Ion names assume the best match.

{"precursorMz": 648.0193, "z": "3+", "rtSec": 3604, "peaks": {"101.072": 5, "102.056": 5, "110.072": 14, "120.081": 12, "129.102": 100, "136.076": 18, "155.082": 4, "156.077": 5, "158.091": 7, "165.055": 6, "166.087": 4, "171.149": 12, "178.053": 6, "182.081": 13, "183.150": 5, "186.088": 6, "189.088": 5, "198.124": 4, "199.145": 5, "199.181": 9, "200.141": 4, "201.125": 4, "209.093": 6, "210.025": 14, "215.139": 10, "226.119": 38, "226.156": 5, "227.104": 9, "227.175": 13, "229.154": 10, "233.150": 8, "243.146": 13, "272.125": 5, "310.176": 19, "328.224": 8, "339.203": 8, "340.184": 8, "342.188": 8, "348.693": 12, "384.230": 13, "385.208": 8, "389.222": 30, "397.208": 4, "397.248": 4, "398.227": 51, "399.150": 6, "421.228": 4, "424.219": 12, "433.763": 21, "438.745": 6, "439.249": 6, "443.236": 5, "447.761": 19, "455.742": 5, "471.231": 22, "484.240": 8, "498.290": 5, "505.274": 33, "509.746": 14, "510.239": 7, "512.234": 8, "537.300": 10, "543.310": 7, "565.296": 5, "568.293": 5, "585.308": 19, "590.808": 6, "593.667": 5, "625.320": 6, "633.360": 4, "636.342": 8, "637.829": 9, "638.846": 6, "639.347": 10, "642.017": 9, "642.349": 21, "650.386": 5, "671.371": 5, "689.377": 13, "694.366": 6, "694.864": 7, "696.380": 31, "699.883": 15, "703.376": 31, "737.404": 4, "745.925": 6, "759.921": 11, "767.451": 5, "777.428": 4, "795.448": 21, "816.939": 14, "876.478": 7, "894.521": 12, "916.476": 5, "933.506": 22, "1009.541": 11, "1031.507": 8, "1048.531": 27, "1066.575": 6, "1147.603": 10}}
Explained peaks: 398.227 is b7++, 505.274 is b9++, 703.376 is b13++, 696.380 is b6, 389.222 is b7-H2O++, 1048.531 is y9, 471.231 is b4, 933.506 is y8, 795.448 is b7, 642.349 is p-NH3+++, 310.176 is y2, 447.761 is b8++, 136.076 is immonium Y, 816.939 is b15++, 243.146 is internal NK, 227.175 is internal IL, 182.081 is y1, 348.693 is b6++, 894.521 is b8, 171.149 is internal VV-CO, 424.219 is y3, 1009.541 is b9, 759.921 is b14++, 1147.603 is y10, 537.300 is y4, 227.104 is internal EP, 637.829 is b12-H2O++, 642.017 is p-H2O+++, 199.181 is internal IL-CO, 1031.507 is y9-NH3, 342.188 is b3, 340.184 is b6-NH3++, 694.864 is b13-NH3++, 158.091 is a2, 876.478 is y7, 399.150 is internal N(+0.98)GPE, 209.093 is internal EP-H2O, 439.249 is b8-NH3++, 186.088 is b2, 438.745 is y7++, 694.366 is b13-H2O++, 272.125 is internal VN(+0.98)G, 650.386 is y5, 226.156 is internal PK, 102.056 is immonium E, 916.476 is y8-NH3, 199.145 is internal VV, 767.451 is a7, 443.236 is a4, 565.296 is y10-H2O++, 633.360 is y5-NH3, 155.082 is internal GP, 397.208 is internal GPEI
Top hit: NAREPKVVN(+0.98)GPEILNKY
Confidence: 0.99
PTMs: deamidation on N9
Theoretical neutral mass: 1941.0320 Da
Precursor error: +2.1 ppm
Intensity explained: 57%
Cleavages seen: 13 of 16
Taxon: Homo sapiens
Stretches of unproven order: N1-A2, P5-K6, P11-E12

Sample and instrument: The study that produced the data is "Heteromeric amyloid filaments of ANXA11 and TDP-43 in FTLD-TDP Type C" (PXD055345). The sample material stems from Homo sapiens. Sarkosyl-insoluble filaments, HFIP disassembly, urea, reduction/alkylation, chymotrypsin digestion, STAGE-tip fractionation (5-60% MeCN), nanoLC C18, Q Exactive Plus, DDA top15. Sample conditions: material: prefrontal cortex, sarkosyl-insoluble filament extract; clinical group: FTLD-TDP type C; extract: sarkosyl-insoluble, chymotrypsin digest; fraction: 3. Peptides were produced with chymotrypsin as the protease. MS2 spectra: HCD, acquired on Q Exactive Plus.